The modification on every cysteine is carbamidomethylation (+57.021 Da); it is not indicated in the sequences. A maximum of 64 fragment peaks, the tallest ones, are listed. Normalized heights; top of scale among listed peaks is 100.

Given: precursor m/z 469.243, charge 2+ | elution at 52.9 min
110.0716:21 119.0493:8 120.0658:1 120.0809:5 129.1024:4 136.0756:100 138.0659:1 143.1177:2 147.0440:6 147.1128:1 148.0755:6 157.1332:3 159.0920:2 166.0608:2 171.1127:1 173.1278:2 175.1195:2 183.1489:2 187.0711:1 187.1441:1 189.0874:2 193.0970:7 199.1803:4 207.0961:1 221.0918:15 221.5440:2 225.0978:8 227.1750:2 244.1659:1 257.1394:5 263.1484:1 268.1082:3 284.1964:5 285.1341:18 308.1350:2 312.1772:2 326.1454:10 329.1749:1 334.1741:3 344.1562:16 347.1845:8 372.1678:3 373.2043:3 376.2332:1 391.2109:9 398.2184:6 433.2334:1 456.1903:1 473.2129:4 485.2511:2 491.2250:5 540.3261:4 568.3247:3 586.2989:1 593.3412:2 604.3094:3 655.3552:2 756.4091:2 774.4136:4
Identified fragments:
y1: 120.0658
y2: 207.0961
y3: 344.1562
y4: 491.2250
y5: 604.3094
y7: 774.4136
b2: 221.0918
b3: 334.1741
y2-H2O: 189.0874
y3-H2O: 326.1454
y4-H2O: 473.2129
y5-H2O: 586.2989
y7-H2O: 756.4091
a2: 193.0970
internal GL-CO: 143.1177
internal GL: 171.1127
internal LI-CO: 199.1803
internal HS: 225.0978
internal LI: 227.1750
internal FH-CO: 257.1394
internal GLI: 284.1964
internal FH: 285.1341
internal FHS: 372.1678
internal IFH: 398.2184
internal IFHS: 485.2511
H immonium: 110.0716
F immonium: 120.0809
Y immonium: 136.0756
Call: YGLIFHST
Reliability: firm, 99%
Competing matches: none found
Modified residues: none | Molecular formula: C45H64N10O12 | Calculated monoisotopic mass: 936.4705 Da | Explained intensity: 74% | Bond coverage: 7 of 7 | Taxon: Homo sapiens | Order not shown by the fragments: none

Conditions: The analysed material came from Homo sapiens. Sample conditions: material: colon tissue; method: LC-MS/MS, Q Exactive HF. For these spectra the fragmentation method was HCD.